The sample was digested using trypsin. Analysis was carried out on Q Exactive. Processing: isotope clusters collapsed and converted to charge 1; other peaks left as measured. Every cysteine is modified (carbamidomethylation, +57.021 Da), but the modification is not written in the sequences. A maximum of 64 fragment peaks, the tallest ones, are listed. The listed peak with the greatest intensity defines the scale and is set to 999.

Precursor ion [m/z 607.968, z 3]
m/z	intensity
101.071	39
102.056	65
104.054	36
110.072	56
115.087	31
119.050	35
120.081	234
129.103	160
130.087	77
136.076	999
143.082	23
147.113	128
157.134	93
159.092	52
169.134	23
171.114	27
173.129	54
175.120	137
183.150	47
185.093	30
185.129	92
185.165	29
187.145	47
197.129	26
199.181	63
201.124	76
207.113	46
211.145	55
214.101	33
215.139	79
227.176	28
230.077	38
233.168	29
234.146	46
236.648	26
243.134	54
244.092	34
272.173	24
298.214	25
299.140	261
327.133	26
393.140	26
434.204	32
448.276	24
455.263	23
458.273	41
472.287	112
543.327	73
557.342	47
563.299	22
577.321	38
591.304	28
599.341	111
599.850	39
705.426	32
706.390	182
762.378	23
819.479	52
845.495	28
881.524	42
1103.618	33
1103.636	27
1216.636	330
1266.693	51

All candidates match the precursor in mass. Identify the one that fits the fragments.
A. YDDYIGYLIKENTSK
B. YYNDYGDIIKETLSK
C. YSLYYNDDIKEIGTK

Candidate B: YYNDYGDIIKETLSK.

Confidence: 99%
Fragment annotation: imm Y at 136.076, a2 at 299.140, y1-H2O at 129.103, y1 at 147.113, y1-NH3 at 130.087, imm E at 102.056, y11 at 1266.693, y2 at 234.146, y5 at 577.321, y6 at 705.426, y10 at 1103.636, YND internal at 393.140, b2 at 327.133, y4 at 448.276